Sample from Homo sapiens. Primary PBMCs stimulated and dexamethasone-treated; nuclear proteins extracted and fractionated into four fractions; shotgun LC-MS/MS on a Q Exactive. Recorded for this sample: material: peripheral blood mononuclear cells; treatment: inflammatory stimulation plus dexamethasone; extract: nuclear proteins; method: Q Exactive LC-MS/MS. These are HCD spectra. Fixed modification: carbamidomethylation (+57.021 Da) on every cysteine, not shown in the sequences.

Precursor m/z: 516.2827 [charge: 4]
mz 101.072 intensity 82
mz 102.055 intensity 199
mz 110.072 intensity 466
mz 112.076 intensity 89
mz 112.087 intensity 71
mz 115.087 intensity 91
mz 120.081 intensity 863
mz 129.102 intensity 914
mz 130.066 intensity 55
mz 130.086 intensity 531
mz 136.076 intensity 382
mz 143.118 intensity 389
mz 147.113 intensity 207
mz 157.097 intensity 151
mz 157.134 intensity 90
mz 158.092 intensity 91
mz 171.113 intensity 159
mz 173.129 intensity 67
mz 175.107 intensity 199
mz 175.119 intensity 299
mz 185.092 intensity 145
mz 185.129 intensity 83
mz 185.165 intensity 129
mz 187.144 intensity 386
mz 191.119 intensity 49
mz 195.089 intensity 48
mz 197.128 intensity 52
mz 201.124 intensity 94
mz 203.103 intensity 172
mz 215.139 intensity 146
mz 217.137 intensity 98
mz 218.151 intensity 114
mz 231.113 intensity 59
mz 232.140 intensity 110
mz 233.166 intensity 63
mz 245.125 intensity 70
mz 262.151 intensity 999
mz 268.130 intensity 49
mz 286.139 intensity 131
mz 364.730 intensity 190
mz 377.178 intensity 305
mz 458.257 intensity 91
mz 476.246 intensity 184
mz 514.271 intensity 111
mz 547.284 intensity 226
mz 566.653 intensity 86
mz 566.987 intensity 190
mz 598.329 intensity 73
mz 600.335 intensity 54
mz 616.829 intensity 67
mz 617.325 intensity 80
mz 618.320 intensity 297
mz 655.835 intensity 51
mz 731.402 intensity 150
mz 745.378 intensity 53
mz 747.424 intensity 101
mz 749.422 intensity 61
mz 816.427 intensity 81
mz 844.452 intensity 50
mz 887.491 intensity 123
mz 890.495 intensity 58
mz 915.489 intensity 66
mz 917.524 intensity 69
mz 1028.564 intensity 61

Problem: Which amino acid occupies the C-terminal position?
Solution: Arginine (R).

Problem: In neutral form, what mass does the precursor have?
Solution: In daltons, 2061.102, from (m/z − 1.00728) × 4.

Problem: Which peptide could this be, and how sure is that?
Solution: TTTLAFKFQHGVIAAVDSR 0.99

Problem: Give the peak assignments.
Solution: 175.119 is y1, 262.151 is y2, 377.178 is y3, 476.246 is y4, 547.284 is y5, 618.320 is y6, 731.402 is y7, 887.491 is y9, 203.103 is b2, 616.829 is b11++, 158.092 is y1-NH3, 245.125 is y2-NH3, 185.092 is b2-H2O, 286.139 is b3-H2O, 617.325 is b6-H2O, 175.107 is a2, 129.102 is int(GV-CO), 143.118 is int(AV-CO), 157.097 is int(GV), 157.134 is int(LA-CO), 171.113 is int(AV), 185.129 is int(LA), 187.144 is int(TL-CO), 195.089 is int(HG), 197.128 is int(TL-H2O), 215.139 is int(TL), 101.072 is Imm-Q, 110.072 is Imm-H, 112.087 is Imm-R-NH3, 120.081 is Imm-F

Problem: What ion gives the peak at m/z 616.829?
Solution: What appears at m/z 616.829 is b11++, namely the first 11 residues (TTTLAFKFQHG), charge 2+.

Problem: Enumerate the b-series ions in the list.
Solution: b2 and b11.

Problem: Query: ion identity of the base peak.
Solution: Ion: y2. m/z: 262.151. Corresponds to the last 2 residues (SR), charge 1+.